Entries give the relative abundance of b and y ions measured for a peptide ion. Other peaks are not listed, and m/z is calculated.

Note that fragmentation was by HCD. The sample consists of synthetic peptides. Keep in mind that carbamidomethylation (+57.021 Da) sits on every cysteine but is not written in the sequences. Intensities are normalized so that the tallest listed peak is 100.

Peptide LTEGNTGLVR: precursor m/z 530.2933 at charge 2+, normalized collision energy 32
175.119(40) [y1+]
215.139(43) [b2+]
274.187(9) [y2+]
387.271(3) [y3+]
444.293(20) [y4+]
473.751(16) [y9++]
545.341(15) [y5+]
616.294(5) [b6+]
659.383(15) [y6+]
716.405(63) [y7+]
845.448(100) [y8+]
946.495(31) [y9+]

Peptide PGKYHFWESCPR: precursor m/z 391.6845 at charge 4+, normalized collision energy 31
136.589(5) [y2++]
155.081(4) [b2+]
175.119(38) [y1+]
216.605(1) [y3++]
272.172(100) [y2+]
283.176(3) [b3+]
292.153(2) [b5++]
306.154(4) [b7+++]
365.687(4) [b6++]
378.179(1) [b9+++]
432.202(13) [y3+]
446.240(18) [b4+]
458.727(13) [b7++]
519.234(12) [y4+]
523.248(9) [b8++]
566.764(9) [b9++]
583.299(6) [b5+]
730.367(5) [b6+]
916.446(2) [b7+]
1045.489(1) [b8+]

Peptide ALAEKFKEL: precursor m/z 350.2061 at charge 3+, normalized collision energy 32
132.102(83) [y1+]
185.128(79) [b2+]
256.166(9) [b3+]
332.705(23) [y5++]
389.239(100) [y3+]
432.745(32) [y7++]
536.308(55) [y4+]
664.403(77) [y5+]
793.445(21) [y6+]
864.483(26) [y7+]

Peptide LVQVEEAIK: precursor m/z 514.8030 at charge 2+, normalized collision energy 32
147.113(16) [y1+]
213.160(42) [b2+]
260.197(10) [y2+]
295.163(1) [y5++]
331.234(15) [y3+]
341.218(15) [b3+]
344.697(1) [y6++]
408.727(7) [y7++]
440.287(1) [b4+]
458.261(4) [y8++]
460.277(16) [y4+]
569.329(1) [b5+]
589.319(32) [y5+]
688.388(54) [y6+]
698.372(1) [b6+]
769.409(1) [b7+]
816.446(100) [y7+]
915.515(14) [y8+]

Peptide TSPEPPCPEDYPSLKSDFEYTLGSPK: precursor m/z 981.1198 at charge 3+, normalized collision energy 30
147.113(7) [y1+]
189.087(28) [b2+]
244.166(100) [y2+]
286.140(5) [b3+]
331.198(23) [y3+]
388.219(39) [y4+]
415.182(27) [b4+]
501.303(23) [y5+]
602.351(30) [y6+]
686.343(38) [y12++]
765.414(31) [y7+]
834.928(24) [y15++]
894.457(23) [y8+]
916.459(42) [y16++]
1041.525(33) [y9+]
1087.020(42) [y19++]
1167.036(7) [y20++]
1243.584(86) [y11+]
1264.089(63) [y22++]
1371.679(23) [y12+]
1668.848(5) [y15+]

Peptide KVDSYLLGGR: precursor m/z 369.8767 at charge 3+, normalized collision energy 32
175.119(42) [y1+]
228.171(2) [b2+]
232.140(6) [y2+]
289.162(100) [y3+]
343.198(8) [b3+]
402.246(86) [y4+]
430.230(7) [b4+]
515.330(9) [y5+]
593.293(16) [b5+]
678.393(7) [y6+]
706.377(6) [b6+]

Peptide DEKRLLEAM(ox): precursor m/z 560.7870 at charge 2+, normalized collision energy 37
166.053(100) [y1+]
237.090(40) [y2+]
245.077(6) [b2+]
321.682(1) [b5++]
366.133(2) [y3+]
378.224(3) [b6++]
438.752(5) [y7++]
442.745(6) [b7++]
478.264(8) [b8++]
503.273(4) [y8++]
529.273(25) [b4+]
642.357(13) [b5+]
748.402(7) [y6+]
755.441(21) [b6+]
876.497(6) [y7+]
884.484(57) [b7+]
955.521(22) [b8+]

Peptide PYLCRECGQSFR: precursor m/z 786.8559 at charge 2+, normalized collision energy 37
175.119(100) [y1+]
261.123(100) [b2+]
322.187(13) [y2+]
374.207(9) [b3+]
409.219(11) [y3+]
520.241(9) [y8++]
534.238(10) [b4+]
594.299(22) [y5+]
656.798(10) [y10++]
690.339(8) [b5+]
738.330(21) [y11++]
754.330(39) [y6+]
819.382(13) [b6+]
883.373(41) [y7+]
979.412(8) [b7+]
1036.434(10) [b8+]
1164.492(14) [b9+]
1251.525(8) [b10+]
1398.593(11) [b11+]

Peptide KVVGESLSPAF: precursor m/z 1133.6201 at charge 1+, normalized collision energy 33
237.123(11) [y2+]
327.239(23) [b3+]
334.176(60) [y3+]
421.208(26) [y4+]
513.303(33) [b5+]
600.335(39) [b6+]
713.419(41) [b7+]
800.451(100) [b8+]
897.504(11) [b9+]
968.541(15) [b10+]